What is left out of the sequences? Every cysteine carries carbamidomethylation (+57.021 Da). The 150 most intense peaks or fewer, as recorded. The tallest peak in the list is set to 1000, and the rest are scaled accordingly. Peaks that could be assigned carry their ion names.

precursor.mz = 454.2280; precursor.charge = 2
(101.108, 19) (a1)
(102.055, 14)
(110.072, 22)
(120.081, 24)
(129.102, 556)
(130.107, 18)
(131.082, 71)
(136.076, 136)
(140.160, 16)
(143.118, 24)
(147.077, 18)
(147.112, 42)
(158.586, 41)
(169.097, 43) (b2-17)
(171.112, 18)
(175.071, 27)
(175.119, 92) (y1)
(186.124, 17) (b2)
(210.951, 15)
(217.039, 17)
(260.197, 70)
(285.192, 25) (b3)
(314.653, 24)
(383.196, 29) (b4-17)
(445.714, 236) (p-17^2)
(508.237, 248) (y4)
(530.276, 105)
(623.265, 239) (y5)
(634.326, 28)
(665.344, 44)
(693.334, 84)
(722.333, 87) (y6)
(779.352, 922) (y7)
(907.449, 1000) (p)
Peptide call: KGVDMAMR, confident, 99%
PTMs: none | Theoretical neutral mass: 906.4415 Da | Precursor error: -0.1 ppm | Intensity explained: 68% | Backbone bonds with an ion: 5 of 7 | Protein's organism: Escherichia coli | Measured neutral mass: 906.441 Da | Stretches of unproven order: M5-M7

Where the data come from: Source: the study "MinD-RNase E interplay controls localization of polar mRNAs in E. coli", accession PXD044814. The sample analysed here came from Escherichia coli. Experimental condition: strain: chi1488 (minicell-producing); material: minicells (cell poles); extract: anti-GFP pull-down of MS2-GFP-bound RNA, on-bead tryptic digest. Proteins were proteolysed with trypsin. Spectra were acquired on Q Exactive Plus. Where isotope peaks gave a fragment's charge, it was converted to its singly charged m/z.